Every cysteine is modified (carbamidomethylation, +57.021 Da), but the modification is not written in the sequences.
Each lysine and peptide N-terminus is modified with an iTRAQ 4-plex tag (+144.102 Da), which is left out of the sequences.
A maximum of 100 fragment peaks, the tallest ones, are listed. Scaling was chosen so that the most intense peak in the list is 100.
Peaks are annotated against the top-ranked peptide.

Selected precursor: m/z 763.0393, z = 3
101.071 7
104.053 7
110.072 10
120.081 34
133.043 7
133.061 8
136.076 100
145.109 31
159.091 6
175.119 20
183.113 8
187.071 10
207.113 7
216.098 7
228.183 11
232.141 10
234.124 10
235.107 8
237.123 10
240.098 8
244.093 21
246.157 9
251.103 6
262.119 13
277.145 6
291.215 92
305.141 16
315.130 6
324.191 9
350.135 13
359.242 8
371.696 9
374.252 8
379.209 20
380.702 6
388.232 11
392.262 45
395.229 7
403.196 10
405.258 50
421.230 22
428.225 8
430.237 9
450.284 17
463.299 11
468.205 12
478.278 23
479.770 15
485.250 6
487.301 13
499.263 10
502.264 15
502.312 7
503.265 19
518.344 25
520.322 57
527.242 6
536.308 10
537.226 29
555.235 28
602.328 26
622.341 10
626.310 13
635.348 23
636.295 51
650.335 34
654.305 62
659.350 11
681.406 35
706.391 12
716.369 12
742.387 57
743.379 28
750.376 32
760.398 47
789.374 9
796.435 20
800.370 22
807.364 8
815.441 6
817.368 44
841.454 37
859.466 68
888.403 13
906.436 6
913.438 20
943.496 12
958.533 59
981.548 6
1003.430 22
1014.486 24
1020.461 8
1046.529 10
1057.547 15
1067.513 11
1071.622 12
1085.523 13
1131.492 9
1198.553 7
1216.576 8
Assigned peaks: 291.215 (y1+) | 405.258 (y2+) | 518.344 (y3+) | 681.406 (y4+) | 796.435 (y5+) | 943.496 (y6+) | 1057.547 (y7+) | 305.141 (b1+) | 468.205 (b2+) | 555.235 (b3+) | 654.305 (b4+) | 817.368 (b5+) | 888.403 (b6+) | 1003.430 (b7+) | 1131.492 (b8+) | 388.232 (y2-NH3+) | 537.226 (b3-H2O+) | 636.295 (b4-H2O+) | 277.145 (a1+) | 527.242 (a3+) | 626.310 (a4+) | 789.374 (a5+) | 315.130 (int(ADQ)) | 350.135 (int(YAD)) | 101.071 (Imm-Q) | 120.081 (Imm-F) | 133.043 (Imm-C(cam)) | 136.076 (Imm-Y) | 145.109 (cleaved tag)
Candidate: CYSVYADQVNFDYLNK
Estimated confidence: almost certain, 99%
Modified residues: only the fixed ones; Calculated mass: 2286.0871 Da; Matched intensity: 40%; Bond coverage: 15 of 15; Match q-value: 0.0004; Protein match: A-kinase anchor protein 4 (Akap4, Q60662); Residues: 155-170; Species: Mus musculus; Order taken from the database: none

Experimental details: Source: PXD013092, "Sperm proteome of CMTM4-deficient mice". Species: Mus musculus. Experimental condition: material: sperm; itraq mix: Cmtm4 knockout and wild type. Digest: trypsin. The instrument was Q Exactive.